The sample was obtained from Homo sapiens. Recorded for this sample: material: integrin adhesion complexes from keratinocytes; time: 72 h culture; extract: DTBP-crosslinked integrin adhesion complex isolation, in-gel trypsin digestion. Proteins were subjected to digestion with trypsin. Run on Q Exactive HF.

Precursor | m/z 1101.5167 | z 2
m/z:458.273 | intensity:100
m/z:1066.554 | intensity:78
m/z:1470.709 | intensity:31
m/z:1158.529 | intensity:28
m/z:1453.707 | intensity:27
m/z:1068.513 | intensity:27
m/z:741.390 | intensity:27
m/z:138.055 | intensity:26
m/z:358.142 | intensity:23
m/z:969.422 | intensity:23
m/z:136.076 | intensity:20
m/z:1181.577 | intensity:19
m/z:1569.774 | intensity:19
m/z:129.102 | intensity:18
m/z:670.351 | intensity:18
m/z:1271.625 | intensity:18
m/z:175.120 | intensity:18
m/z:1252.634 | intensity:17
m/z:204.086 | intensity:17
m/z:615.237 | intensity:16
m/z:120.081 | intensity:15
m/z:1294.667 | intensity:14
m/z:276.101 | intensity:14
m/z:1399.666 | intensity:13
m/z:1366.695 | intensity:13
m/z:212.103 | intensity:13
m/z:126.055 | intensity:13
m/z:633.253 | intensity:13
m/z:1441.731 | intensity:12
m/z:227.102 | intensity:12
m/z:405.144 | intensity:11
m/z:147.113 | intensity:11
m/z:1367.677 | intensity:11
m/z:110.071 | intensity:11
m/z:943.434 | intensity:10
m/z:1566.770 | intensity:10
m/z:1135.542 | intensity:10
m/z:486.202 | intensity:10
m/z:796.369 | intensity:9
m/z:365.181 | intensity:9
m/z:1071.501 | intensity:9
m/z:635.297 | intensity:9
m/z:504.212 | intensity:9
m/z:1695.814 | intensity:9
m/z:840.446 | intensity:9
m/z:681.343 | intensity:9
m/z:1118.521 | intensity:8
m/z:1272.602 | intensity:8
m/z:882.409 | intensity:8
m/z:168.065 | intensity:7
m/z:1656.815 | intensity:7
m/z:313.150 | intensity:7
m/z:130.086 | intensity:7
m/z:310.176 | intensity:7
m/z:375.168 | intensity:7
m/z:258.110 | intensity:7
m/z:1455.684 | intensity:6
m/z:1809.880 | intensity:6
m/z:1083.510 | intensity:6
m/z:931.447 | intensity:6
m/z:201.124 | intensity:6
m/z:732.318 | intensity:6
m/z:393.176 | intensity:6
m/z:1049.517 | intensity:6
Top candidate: EVM[Oxidation]QEVAQLSQFDEELYK
How sure: 99%
Alternatives: none
Molecular formula: C96H148N22O35S; Calculated mass: 2201.0198 Da; Error: -0.4 ppm; Cleavages seen: 12 of 17; Protein: Serine--tRNA ligase, cytoplasmic (SARS1, P49591); Protein positions: 232-249; Precursor neutral mass: 2201.019 Da; Residues whose order the peaks leave open: E1-Q4, E14-L16
Identified fragments: 120.081 Imm-F; 129.102 y_1-H2O; 130.086 y_1-NH3; 136.076 Imm-Y; 147.113 y_1; 201.124 a_2; 310.176 y_2; 358.142 b_3-H2O; 375.168 internal-VM[Oxidation]Q; 405.144 internal-M[Oxidation]QE; 486.202 b_4-H2O; 504.212 b_4; 615.237 b_5-H2O; 633.253 b_5; 681.343 y_5; 732.318 b_6; 796.369 y_6; 943.434 y_7; 1071.501 y_8; 1158.529 y_9; 1271.625 y_10; 1399.666 y_11; 1470.709 y_12; 1569.774 y_13